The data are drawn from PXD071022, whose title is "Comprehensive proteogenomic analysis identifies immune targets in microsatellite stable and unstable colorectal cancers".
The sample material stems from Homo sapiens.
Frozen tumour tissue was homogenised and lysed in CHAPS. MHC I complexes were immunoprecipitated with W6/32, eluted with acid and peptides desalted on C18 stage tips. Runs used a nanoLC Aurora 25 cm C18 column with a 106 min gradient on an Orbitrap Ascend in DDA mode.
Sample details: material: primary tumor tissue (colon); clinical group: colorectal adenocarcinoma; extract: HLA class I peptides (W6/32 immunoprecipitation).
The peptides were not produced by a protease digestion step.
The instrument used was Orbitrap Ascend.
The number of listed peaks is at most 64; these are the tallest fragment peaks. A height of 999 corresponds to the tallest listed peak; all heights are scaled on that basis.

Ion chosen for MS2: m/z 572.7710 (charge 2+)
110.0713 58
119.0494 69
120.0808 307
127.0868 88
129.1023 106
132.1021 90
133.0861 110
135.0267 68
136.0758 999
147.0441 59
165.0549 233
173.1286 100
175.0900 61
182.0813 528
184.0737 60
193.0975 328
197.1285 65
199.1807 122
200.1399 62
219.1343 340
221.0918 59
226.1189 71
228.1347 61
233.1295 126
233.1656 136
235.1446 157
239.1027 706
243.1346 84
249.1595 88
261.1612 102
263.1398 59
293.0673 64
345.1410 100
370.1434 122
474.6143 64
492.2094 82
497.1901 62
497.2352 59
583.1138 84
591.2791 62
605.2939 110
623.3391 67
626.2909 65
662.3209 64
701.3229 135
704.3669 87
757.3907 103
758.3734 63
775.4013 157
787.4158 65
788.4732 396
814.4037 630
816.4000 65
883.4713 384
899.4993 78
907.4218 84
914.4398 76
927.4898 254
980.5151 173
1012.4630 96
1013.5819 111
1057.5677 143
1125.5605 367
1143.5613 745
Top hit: IFSEQVAMGY
Estimated confidence: confident, 99%
Not ruled out: none in contention
Mods: none
Molecular formula: C52H77N11O16S
Matched intensity: 34%
Backbone bonds with an ion: 6 of 9
Protein: Protein RCC2 (RCC2, Q9P258)
Organism: Homo sapiens
Measured neutral mass: 1143.527 Da
Annotated peaks: [(182.08, "y1+"), (239.10, "y2+"), (370.14, "y3+"), (261.16, "b2+"), (605.29, "b5+"), (704.37, "b6+"), (775.40, "b7+"), (221.09, "y2-H2O+"), (757.39, "b7-H2O+"), (758.37, "b7-NH3+"), (233.17, "a2+"), (345.14, "internal-SEQ"), (492.21, "internal-FSEQ"), (120.08, "Imm-F"), (136.08, "Imm-Y")]